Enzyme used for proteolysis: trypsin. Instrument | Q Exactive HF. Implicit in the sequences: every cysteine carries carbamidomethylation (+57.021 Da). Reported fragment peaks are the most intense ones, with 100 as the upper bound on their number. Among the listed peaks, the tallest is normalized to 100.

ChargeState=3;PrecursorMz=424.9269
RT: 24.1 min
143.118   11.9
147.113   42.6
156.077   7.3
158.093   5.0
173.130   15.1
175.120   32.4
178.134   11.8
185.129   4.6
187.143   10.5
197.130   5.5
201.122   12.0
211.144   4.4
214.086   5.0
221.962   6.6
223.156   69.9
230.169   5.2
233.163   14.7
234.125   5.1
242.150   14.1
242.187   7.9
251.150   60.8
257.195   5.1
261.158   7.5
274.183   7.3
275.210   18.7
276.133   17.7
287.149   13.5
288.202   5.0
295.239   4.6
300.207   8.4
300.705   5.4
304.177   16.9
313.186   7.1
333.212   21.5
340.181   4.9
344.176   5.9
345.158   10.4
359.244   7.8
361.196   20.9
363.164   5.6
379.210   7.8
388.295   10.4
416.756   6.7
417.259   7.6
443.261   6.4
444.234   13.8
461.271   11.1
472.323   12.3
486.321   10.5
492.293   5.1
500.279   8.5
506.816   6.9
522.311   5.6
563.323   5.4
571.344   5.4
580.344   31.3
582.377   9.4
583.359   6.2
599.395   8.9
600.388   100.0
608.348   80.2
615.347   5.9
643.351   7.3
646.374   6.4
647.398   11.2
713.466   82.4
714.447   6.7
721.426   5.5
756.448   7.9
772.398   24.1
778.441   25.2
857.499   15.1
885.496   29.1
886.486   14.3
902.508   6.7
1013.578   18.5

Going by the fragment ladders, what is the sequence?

Precursor: m/z 424.9269; charge: 3+; neutral mass: 1271.759 Da.

y ladder, starting at 19.018 for water plus a proton, read from the C-terminus:
y1 147.113: +128.095 = K
y2 275.210: +128.097 = K
y3 388.295: +113.085 = L/I
y5 646.374: +258.079 = maybe E + E
The last y ion falls 626.39 short of MH+, which corresponds to a stretch that the mass alone does not identify

b series, reading in from the N-terminus, initial value a proton (1.007):
b2 261.158: +260.151 = a gap that could be F + L/I
b3 417.259: +156.101 = R
b 756.448: +339.189 = a stretch that the mass alone does not identify
b 885.496: +129.048 = E
Remaining mass between the last b ion and MH+ - H2O: 369.26 = a stretch that the mass alone does not identify

Between the cleavages of b 417.259 and y 646.374, by the precursor mass: 210.14 = a gap that could be L/I + P
Between the cleavages of b 756.448 and y 646.374, by the precursor mass: 129.05 = E

These singly charged ions give only part of the sequence: <gap 260.151>R<gap 210.14>EELKK. Leu and Ile weigh the same, so both are written L.

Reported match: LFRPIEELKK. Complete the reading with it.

260.151 Da is LF, whose residues add up to 260.152.
210.14 Da is PI, whose residues add up to 210.137.
Peptide mass: 1271.760 Da (calculated).

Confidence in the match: 99%
Peak annotations: [(147.113, "y1"), (275.210, "y2"), (388.295, "y3"), (646.374, "y5"), (506.816, "y8^2"), (580.344, "y9^2"), (261.158, "b2"), (417.259, "b3"), (756.448, "b6"), (885.496, "b7"), (571.344, "y9-18^2"), (233.163, "a2")]
Looks chimeric with: AGIFQSVK, 2+, precursor 425.25. Ions: b3 242.150, y3 333.212, y4 461.271, y6 721.426